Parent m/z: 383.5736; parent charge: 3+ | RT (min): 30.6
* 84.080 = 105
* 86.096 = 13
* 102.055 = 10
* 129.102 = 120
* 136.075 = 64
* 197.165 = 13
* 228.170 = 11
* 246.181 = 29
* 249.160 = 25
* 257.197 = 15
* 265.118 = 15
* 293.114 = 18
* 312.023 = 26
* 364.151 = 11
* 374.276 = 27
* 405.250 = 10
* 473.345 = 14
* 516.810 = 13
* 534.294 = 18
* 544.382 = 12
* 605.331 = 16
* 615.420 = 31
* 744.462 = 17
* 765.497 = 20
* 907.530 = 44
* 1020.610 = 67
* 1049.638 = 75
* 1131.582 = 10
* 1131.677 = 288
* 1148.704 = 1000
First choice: KLYEAAVKKV (99%)
Explained intensity: 70% | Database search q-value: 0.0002 | Protein match: N-alpha-acetyltransferase 25, NatB auxiliary subunit (NAA25, Q14CX7) | Position in protein: 100-109 | Organism: Homo sapiens | Observed mass: 1147.699 Da
Assignments: 84.080: imm. K-NH3 | 86.096: imm. L/I | 102.055: imm. E | 136.075: imm. Y | 228.170: y2-H2O | 246.181: y2 | 374.276: y3 | 405.250: b3 | 473.345: y4 | 534.294: b4 | 544.382: y5 | 605.331: b5 | 615.420: y6 | 744.462: y7 | 907.530: y8 | 1020.610: y9 | 1148.704: parent

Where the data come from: The sample under study is from Homo sapiens. Conditions of this sample: run type: fraction series; strain: SK-N-MC expressing HLA-A*02:01; material: cells; health: Ewing sarcoma; treatment: untreated; extract: HLA class I peptides (bb7.2 immunoprecipitation); fraction: 4. Sample preparation did not include digestion with a protease. Spectrometer: Orbitrap Fusion.